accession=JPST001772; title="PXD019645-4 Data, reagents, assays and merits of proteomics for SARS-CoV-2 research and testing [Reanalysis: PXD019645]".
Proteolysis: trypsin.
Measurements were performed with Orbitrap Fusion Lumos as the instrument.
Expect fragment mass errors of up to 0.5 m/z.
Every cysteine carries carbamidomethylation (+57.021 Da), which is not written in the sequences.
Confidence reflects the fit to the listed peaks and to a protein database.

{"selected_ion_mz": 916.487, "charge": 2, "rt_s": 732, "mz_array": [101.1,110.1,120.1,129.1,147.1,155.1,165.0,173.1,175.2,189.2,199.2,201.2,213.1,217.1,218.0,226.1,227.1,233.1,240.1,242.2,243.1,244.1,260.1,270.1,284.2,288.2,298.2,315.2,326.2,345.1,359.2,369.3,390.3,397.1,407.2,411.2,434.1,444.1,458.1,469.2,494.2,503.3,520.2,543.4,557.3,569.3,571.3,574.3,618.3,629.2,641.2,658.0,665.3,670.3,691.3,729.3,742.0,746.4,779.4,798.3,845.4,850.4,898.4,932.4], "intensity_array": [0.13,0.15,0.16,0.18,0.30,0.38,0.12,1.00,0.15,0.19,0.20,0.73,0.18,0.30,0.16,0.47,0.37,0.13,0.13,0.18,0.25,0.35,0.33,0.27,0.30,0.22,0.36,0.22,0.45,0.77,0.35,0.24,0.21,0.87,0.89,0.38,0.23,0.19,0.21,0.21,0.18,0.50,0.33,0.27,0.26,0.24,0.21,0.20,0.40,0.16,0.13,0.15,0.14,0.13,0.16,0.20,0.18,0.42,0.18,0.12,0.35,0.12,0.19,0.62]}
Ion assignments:
ion	m/z
a2	173.1
b2	201.2
y9	932.4
y5	503.3
y7	746.4
y6	618.3
y3	359.2
y8	845.4
y2 or a3	260.1
y1	147.1
b3-H2O	270.1
y2-NH3	243.1
b3	288.2
y1-H2O	129.1
y2-H2O	242.2
b6-NH3	641.2
Best hit: TVSEQLELSVQDGSVLK (0.99)
Intensity explained: 33%; Residues whose order the peaks leave open: T1-V2, E4-L8, G13-S14, V15-L16